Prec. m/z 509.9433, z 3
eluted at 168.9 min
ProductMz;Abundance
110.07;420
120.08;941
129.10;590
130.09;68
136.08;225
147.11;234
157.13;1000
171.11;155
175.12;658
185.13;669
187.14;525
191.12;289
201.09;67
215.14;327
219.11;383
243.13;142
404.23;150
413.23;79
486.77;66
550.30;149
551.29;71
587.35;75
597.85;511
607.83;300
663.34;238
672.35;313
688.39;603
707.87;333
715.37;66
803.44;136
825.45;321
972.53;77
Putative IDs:
1) LAELEFHTLLADR: confident
Elemental formula: C69H110N18O21 | Theoretical neutral mass: 1526.8093 Da | Bonds covered: 9 of 12 | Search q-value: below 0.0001 | Protein's organism: Pseudomonas putida | Residues the ladder does not order: L9-D12
Fragment matches:
* 175.12 = y1 +R
* 587.35 = y5
* 688.39 = y6 +T
* 825.45 = y7 +H
* 413.23 = y7++
* 972.53 = y8 +F
* 486.77 = y8++
* 551.29 = y9++ +E
* 607.83 = y10++ +L
* 672.35 = y11++ +E
* 707.87 = y12++ +A
* 185.13 = b2 +LA
* 404.23 = y7-H2O++
* 663.34 = y11-H2O++
* 157.13 = a2
* 187.14 = internal-TL-CO
* 201.09 = internal-AE
* 215.14 = internal-TL
* 243.13 = internal-EL
* 110.07 = imm. H
* 120.08 = imm. F

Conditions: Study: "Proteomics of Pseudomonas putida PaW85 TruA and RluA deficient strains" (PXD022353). The sample analysed here came from Pseudomonas putida KT2440. Sample conditions: strain: PaW85 (KT2440 isogenic); material: whole cells; genotype: wild type; medium: M9 glucose + casamino acids; time: mid-log phase. Proteolytic enzyme: trypsin. Acquisition was done on LTQ Orbitrap XL.